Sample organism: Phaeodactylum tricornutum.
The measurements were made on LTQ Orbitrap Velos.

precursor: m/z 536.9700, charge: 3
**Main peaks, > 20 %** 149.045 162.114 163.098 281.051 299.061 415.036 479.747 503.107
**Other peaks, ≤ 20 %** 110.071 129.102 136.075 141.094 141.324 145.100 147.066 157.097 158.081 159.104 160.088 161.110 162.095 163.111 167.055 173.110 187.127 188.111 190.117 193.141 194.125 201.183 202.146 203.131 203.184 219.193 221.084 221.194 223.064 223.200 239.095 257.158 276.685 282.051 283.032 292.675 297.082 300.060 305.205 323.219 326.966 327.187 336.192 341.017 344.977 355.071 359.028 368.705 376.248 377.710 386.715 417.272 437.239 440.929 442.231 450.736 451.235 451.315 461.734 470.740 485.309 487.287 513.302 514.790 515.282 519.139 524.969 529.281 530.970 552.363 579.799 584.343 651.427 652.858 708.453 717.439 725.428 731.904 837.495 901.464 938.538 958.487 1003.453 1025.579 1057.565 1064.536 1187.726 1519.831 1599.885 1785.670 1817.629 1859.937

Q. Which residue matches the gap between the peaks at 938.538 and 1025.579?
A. The distance between the peaks is 87.041, which fits the residue mass of serine (S), 87.032.

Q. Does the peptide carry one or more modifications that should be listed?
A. Yep: an iTRAQ 8-plex tag on the N-terminus and an iTRAQ 8-plex tag on K10.

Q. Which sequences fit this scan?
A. (itraq8)-AHASTEGVTK(itraq8)
Conf.: 0.99

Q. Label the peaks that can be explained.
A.
110.07	immonium H
257.16	b2^2
276.69	y2^2
292.68	b3^2
327.19	b4-H2O^2
336.19	b4^2
376.25	b1
377.71	b5-H2O^2
386.72	b5^2
442.23	b6-H2O^2
451.24	b6^2
451.32	y1
470.74	b7-H2O^2
479.75	b7^2
485.31	a2
513.30	b2
529.28	b8^2
530.97	p-H2O^3
552.36	y2
579.80	b9^2
584.34	b3
651.43	y3
708.45	y4
837.50	y5
901.46	b6
938.54	y6
958.49	b7
1025.58	y7

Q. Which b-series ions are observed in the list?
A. b1, b2, b3, b4, b5, b6, b7, b8 and b9.

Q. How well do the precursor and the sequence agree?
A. Calc. m/z 536.9770, error -13.1 ppm.

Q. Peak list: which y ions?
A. y1, y2, y3, y4, y5, y6 and y7.

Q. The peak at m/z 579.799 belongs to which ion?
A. The m/z 579.799 peak is b9^2, meaning the first 9 residues (AHASTEGVT), charge 2+.